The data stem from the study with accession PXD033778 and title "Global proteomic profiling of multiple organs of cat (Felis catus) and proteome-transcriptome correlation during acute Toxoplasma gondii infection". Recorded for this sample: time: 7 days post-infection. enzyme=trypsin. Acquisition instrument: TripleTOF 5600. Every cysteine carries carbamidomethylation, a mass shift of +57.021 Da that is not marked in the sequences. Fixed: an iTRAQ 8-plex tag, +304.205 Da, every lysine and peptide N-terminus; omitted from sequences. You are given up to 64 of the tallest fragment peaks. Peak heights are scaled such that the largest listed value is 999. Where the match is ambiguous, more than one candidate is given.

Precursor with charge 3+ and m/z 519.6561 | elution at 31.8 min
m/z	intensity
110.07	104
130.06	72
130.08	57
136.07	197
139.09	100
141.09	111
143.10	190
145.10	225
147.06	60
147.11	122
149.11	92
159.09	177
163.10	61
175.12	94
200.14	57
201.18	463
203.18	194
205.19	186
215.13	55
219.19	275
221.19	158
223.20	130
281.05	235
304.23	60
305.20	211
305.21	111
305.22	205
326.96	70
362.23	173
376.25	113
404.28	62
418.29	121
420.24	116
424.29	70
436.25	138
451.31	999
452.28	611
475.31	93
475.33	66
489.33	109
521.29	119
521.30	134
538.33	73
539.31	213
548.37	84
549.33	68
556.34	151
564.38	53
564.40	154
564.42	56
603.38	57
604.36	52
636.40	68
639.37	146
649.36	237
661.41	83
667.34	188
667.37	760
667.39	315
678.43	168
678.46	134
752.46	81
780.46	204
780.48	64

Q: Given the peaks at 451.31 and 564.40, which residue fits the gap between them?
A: Subtraction gives 113.09, which matches the residue mass of leucine or isoleucine (L/I) (113.08).

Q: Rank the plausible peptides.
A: FSQIVNLK (near certain, 99%)

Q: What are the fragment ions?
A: 451.31: y1+ +K, 564.40: y2+ +L, 452.28: b1+ +F, 539.31: b2+ +S, 667.37: b3+ +Q, 780.46: b4+ +I, 661.41: y3-NH3+, 521.30: b2-H2O+, 649.36: b3-H2O+, 424.29: a1+, 639.37: a3+, 752.46: a4+

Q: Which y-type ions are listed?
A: y1 and y2.

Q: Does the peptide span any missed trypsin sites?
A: Missed sites: 0.